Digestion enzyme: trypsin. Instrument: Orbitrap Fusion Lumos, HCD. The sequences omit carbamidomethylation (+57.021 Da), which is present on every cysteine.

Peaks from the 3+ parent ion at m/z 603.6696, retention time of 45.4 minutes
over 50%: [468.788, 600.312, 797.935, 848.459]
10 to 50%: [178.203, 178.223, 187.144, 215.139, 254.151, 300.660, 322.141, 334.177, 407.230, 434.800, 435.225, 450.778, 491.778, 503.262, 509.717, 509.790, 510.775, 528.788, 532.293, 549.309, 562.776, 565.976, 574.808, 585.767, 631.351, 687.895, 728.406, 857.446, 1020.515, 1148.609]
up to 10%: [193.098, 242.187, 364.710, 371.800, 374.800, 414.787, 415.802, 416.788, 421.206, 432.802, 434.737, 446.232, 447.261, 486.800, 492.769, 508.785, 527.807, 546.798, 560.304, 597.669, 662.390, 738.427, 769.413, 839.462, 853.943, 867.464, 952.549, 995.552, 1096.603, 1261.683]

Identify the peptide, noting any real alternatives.
ITGYIIKYEKPGSSPR (confidence 99%)

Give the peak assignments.
- 446.232: y4
- 503.262: y5
- 600.312: y6
- 300.660: y6++
- 728.406: y7
- 364.710: y7++
- 857.446: y8
- 1020.515: y9
- 1148.609: y10
- 574.808: y10++
- 1261.683: y11
- 631.351: y11++
- 687.895: y12++
- 797.935: y14++
- 848.459: y15++
- 565.976: y15+++
- 215.139: b2
- 435.225: b4
- 952.549: b8
- 769.413: b14++
- 839.462: y15-H2O++
- 254.151: b3-H2O
- 532.293: b9-H2O++
- 187.144: a2
- 407.230: a4
- 597.669: parent-H2O+++
- 242.187: int. IK
- 322.141: int. TGY
- 334.177: int. GYI
- 447.261: int. GYII